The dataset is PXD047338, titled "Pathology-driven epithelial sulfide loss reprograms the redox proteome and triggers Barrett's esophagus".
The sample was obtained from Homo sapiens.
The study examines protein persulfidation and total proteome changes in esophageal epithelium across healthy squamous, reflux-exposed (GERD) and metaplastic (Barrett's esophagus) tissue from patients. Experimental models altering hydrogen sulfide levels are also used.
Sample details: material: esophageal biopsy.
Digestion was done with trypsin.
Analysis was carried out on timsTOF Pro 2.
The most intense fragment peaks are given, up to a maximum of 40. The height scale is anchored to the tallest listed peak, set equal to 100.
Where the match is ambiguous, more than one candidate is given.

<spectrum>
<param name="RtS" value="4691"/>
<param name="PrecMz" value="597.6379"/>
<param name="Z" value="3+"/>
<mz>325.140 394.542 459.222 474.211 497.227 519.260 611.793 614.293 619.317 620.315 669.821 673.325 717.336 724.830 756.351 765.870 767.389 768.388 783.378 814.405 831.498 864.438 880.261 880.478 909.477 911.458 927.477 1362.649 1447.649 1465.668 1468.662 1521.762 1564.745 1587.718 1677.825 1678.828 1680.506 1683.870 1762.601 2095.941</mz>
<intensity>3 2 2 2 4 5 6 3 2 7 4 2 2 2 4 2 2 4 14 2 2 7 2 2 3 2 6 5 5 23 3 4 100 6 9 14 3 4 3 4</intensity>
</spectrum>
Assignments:
y4	519.260
y5 +T	620.315
y6 +F	767.389
y7 +P	864.438
y10^2 +RDS	611.793
y12 +QD	1465.668
y13 +V	1564.745
y14 +L	1677.825
b8	927.477
y12-H2O	1447.649
y12-NH3^2	724.830
b8-H2O	909.477
y14 M+1	1678.828
Putative peptide: LLVQDRDSPFTSAWR
How sure: firm
Lower-ranked matches: -
Mods: none | Formula: C80H123N23O24 | Calculated monoisotopic mass: 1789.9111 Da | Error: -10.7 ppm | Explained intensity: 66% | Bond coverage: 8 of 14 | Observed mass: 1789.892 Da